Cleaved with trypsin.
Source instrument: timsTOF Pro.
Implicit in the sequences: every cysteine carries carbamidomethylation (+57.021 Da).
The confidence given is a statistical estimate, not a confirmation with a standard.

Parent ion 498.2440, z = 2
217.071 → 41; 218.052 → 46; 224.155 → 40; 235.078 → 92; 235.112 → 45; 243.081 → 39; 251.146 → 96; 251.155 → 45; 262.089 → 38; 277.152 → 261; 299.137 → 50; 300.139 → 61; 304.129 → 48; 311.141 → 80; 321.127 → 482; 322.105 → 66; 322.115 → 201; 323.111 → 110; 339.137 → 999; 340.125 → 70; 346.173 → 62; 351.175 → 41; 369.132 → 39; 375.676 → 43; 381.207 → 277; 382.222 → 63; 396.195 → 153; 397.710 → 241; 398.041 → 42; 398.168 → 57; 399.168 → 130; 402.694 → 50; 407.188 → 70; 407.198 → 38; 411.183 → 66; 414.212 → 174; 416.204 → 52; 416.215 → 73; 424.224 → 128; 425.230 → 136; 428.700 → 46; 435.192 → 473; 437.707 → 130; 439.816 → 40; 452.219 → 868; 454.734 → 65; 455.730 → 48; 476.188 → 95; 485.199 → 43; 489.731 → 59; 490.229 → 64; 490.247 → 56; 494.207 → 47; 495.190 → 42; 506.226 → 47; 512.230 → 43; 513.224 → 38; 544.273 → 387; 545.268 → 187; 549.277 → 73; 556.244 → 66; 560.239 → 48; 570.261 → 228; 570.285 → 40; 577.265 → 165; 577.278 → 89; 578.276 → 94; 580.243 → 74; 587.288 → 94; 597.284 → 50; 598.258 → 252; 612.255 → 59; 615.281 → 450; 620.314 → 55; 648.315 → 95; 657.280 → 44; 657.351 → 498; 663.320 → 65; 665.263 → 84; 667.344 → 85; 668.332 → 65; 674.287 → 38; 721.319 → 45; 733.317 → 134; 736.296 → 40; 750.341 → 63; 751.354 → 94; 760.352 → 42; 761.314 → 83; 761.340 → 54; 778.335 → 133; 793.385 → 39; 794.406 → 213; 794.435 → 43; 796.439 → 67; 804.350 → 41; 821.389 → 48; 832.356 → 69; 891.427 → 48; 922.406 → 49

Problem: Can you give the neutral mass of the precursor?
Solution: 994.473 Da; that is (m/z − 1.00728) times 2.

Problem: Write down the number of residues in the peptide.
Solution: Number of residues: 8.

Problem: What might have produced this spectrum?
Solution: SNHIYYAK
Estimated confidence: 99%

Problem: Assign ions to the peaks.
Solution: 251.146 [internal HI], 277.152 [internal IY], 299.137 [b5-H2O^2+], 311.141 [a3], 321.127 [b3-H2O], 322.115 [b3-NH3], 339.137 [b3], 381.207 [y3], 397.710 [y6^2+], 398.168 [internal YYA], 424.224 [a4], 435.192 [b4-NH3], 452.219 [b4], 454.734 [y7^2+], 489.731 [prec-NH3^2+], 490.229 [prec-NH3^2+ M+1], 544.273 [y4], 577.265 [internal HIYY], 587.288 [a5], 598.258 [b5-NH3], 615.281 [b5], 657.351 [y5], 761.314 [b6-NH3], 778.335 [b6], 794.406 [y6], 832.356 [b7-NH3], 891.427 [y7-NH3]